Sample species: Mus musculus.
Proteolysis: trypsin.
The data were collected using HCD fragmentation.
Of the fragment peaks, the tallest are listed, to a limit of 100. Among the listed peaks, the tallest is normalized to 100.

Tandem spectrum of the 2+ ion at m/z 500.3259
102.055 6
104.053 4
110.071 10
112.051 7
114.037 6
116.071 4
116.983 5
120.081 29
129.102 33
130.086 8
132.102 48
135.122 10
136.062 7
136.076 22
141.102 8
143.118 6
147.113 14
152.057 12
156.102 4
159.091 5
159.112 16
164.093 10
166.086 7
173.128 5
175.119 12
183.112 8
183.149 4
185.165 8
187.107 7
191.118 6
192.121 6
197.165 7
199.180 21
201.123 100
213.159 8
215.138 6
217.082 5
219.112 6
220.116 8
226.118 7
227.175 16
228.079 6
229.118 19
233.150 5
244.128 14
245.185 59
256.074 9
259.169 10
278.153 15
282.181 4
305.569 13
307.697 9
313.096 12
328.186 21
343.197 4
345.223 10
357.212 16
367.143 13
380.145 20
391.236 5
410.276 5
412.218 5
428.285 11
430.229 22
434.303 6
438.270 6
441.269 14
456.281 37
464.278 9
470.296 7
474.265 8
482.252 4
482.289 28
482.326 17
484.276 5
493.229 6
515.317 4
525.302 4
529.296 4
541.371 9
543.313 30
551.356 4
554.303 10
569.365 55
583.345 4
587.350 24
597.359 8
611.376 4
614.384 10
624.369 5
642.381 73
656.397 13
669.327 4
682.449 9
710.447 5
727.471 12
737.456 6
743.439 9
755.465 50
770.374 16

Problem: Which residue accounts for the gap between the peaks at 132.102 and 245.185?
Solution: Peak-to-peak difference 113.083; matches leucine or isoleucine (L/I), residue mass 113.084.

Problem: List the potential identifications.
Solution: SVKDLVILL
How sure: strong
Alternatives: SVKDLVLLL (very weak)
The sequence fits with Ile and with Leu.

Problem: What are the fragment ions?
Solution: 132.10 (y1), 245.19 (y2), 187.11 (b2), 430.23 (b4), 543.31 (b5), 642.38 (b6), 755.47 (b7), 227.18 (y2-H2O), 412.22 (b4-H2O), 525.30 (b5-H2O), 624.37 (b6-H2O), 737.46 (b7-H2O), 159.11 (a2), 515.32 (a5), 614.38 (a6), 727.47 (a7), 328.19 (int(DLV)), 343.20 (int(VKD)), 357.21 (int(KDL)), 441.27 (int(DLVI)), 456.28 (int(VKDL))

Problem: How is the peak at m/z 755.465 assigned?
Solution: m/z 755.465 corresponds to b7, i.e. the first 7 residues (SVKDLVI), charge 1+.

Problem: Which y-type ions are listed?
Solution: y1 and y2.